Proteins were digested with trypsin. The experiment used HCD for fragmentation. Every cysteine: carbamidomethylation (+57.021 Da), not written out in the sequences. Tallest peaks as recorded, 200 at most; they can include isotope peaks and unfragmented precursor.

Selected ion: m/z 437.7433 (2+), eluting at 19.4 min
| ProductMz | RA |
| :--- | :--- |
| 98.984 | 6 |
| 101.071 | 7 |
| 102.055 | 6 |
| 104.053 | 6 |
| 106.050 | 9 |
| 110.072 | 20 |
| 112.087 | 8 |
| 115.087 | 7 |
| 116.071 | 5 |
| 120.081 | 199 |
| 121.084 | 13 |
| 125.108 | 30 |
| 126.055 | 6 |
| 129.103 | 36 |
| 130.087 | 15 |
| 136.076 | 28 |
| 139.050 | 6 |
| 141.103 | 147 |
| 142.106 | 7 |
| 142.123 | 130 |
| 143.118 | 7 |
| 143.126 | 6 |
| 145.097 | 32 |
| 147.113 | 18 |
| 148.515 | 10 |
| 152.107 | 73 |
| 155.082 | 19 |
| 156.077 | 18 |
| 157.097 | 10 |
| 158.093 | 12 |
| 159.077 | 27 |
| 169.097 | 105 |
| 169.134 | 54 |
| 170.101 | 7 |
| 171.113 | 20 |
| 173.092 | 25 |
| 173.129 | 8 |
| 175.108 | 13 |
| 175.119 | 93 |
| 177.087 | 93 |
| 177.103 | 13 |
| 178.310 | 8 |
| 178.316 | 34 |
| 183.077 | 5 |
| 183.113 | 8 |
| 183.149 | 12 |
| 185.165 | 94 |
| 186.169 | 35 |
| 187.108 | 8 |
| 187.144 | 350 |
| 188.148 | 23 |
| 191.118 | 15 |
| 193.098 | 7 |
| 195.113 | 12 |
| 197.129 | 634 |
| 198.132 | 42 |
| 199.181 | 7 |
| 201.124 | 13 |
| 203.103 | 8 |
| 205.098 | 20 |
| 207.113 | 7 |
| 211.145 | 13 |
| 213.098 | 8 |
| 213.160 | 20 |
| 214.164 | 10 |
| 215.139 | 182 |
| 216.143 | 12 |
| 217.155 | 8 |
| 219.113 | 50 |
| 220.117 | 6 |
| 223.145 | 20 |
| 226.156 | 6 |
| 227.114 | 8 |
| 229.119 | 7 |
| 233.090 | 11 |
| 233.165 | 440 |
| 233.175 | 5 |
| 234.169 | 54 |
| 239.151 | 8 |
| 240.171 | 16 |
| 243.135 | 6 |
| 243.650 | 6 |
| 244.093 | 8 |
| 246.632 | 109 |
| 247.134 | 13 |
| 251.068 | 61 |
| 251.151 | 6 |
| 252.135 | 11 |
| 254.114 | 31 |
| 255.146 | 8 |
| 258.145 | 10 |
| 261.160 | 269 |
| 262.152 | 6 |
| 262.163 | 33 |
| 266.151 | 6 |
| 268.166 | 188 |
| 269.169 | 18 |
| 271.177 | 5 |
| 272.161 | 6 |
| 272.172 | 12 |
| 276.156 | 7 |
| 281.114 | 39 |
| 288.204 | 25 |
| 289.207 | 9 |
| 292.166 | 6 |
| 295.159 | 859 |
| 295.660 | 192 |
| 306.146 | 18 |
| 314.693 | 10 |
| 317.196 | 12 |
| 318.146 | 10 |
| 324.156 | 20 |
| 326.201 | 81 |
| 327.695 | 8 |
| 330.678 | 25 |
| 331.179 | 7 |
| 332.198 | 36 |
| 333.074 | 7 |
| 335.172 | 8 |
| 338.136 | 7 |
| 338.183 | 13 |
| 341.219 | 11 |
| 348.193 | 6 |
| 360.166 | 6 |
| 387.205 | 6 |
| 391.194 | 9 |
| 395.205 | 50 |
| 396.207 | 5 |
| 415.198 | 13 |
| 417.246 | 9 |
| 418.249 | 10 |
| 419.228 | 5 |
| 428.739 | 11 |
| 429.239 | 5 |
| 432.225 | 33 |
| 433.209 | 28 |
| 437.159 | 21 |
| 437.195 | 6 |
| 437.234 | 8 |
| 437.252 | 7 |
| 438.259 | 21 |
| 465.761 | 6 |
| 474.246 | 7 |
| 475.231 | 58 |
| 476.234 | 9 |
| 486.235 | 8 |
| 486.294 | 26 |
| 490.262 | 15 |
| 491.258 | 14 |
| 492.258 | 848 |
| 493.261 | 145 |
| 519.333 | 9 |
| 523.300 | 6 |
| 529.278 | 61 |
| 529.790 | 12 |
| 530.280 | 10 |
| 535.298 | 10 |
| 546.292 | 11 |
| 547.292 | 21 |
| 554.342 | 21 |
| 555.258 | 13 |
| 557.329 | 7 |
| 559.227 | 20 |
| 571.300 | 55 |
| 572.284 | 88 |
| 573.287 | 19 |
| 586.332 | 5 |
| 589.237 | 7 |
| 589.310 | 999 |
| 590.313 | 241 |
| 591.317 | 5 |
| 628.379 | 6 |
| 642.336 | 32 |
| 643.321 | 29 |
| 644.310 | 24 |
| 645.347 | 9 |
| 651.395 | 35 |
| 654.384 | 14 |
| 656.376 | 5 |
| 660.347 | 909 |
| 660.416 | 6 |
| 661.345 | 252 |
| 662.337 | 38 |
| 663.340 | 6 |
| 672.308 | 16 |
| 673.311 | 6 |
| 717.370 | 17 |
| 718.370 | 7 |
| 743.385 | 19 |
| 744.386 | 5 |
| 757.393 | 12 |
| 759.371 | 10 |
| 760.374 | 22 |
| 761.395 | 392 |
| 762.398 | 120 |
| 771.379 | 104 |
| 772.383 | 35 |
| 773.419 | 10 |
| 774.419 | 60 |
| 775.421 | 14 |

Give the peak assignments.
112.087 (imm. R-NH3); 136.076 (imm. Y); 141.103 (internal AP-CO); 142.106 (internal AP-CO isotope); 145.097 (internal TA-CO); 155.082 (internal PG); 158.093 (y1-NH3+); 169.097 (internal AP); 170.101 (internal AP isotope); 173.092 (internal TA); 175.119 (y1+); 187.144 (a2+); 188.148 (a2+ isotope); 195.113 (internal PP); 197.129 (b2-H2O+); 198.132 (b2-H2O+ isotope); 215.139 (b2+); 216.143 (b2+ isotope); 246.632 (y4++); 247.134 (y4++ isotope); 252.135 (internal PPG); 266.151 (internal APP); 268.166 (b3-H2O+); 269.169 (b3-H2O+ isotope); 295.159 (y5++); 295.660 (y5++ isotope); 318.146 (internal PGY); 330.678 (y6++); 331.179 (y6++ isotope); 338.183 (y2+); 395.205 (y3+); 396.207 (y3+ isotope); 415.198 (internal PPGY); 428.739 (precursor-H2O++); 429.239 (precursor-H2O++ isotope); 474.246 (y4-H2O+); 475.231 (y4-NH3+); 476.234 (y4-NH3+ isotope); 492.258 (y4+); 493.261 (y4+ isotope); 572.284 (y5-NH3+); 573.287 (y5-NH3+ isotope); 589.310 (y5+); 590.313 (y5+ isotope); 591.317 (y5+ 2nd isotope); 643.321 (y6-NH3+); 660.347 (y6+); 661.345 (y6+ isotope); 743.385 (y7-H2O+); 744.386 (y7-H2O+ isotope); 761.395 (y7+); 762.398 (y7+ isotope)

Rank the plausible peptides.
1. LTAPPGYR (very strong)

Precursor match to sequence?
A theoretical m/z of 437.7427 puts the error at +1.4 ppm.

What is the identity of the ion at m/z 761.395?
The ion y7+ gives the peak at m/z 761.395; it corresponds to the last 7 residues (TAPPGYR), charge 1+.